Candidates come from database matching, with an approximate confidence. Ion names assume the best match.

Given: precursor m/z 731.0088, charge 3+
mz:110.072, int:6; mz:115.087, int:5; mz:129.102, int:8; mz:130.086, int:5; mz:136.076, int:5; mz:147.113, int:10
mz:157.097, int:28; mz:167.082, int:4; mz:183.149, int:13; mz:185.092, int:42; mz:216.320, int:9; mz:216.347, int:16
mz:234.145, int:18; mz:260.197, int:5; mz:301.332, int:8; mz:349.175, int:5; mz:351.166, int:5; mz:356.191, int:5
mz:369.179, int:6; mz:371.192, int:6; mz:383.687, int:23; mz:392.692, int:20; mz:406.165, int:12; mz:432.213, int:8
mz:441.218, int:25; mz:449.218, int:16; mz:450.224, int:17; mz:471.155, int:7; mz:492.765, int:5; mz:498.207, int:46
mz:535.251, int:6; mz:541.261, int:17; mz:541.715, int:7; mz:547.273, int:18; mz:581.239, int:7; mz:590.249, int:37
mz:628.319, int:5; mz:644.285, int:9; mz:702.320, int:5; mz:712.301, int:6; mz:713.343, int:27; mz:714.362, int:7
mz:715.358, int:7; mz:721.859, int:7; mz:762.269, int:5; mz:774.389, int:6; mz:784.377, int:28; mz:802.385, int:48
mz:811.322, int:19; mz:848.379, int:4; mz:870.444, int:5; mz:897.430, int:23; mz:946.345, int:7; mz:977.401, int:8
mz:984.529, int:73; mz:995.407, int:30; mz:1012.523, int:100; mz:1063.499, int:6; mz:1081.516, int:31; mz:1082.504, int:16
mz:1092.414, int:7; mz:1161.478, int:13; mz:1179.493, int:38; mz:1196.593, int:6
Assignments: 147.113 is y1 +K | 234.145 is y2 +S | 349.175 is y3 +D | 547.273 is y5 +PT | 811.322 is y7 +PS[+79.9663] | 406.165 is y7^2 | 995.407 is y9 +PS | 498.207 is y9^2 | 1179.493 is y11 +PS | 590.249 is y11^2 | 628.319 is b6 | 715.358 is b7 +S | 802.385 is b8 +S | 1012.523 is b10 +PI | 129.102 is y1-18 | 130.086 is y1-17 | 713.343 is y7-98 | 897.430 is y9-98 | 977.401 is y9-18 | 449.218 is y9-98^2 | 1081.516 is y11-98 | 1161.478 is y11-18 | 541.261 is y11-98^2 | 581.239 is y11-18^2 | 784.377 is b8-18 | 392.692 is b8-18^2 | 441.218 is b9-18^2 | 774.389 is a8 | 984.529 is a10 | 157.097 is int PS-28 | 167.082 is int PS-18 | 185.092 is int PS | 369.179 is int PSPS
Proposed peptide: VRMGPSSSPIPSPSPS[+79.9663]PTDSK [probable]; else VRMGPSSSPIPSPSPSPT[+79.9663]DSK [outside chance]
These differ only in where the modification sits.
Mass error: +0.8 ppm
Backbone bonds with an ion: 10 of 20
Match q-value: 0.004
Protein match: Protein kinase C gamma type (Prkcg, P63318)
Residues: 315-335
Organism: Mus musculus
Precursor neutral mass: 2190.005 Da

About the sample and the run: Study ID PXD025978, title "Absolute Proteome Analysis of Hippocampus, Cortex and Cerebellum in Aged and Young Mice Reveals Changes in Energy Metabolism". The material is from Mus musculus. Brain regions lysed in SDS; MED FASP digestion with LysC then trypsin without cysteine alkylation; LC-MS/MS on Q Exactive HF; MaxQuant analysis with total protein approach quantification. Recorded for this sample: strain: C57BL/10J; extract: SDS lysate, MED FASP LysC and trypsin digest. The protease here was trypsin. The peptide ions were fragmented by HCD; the mass spectrometer was Q Exactive HF.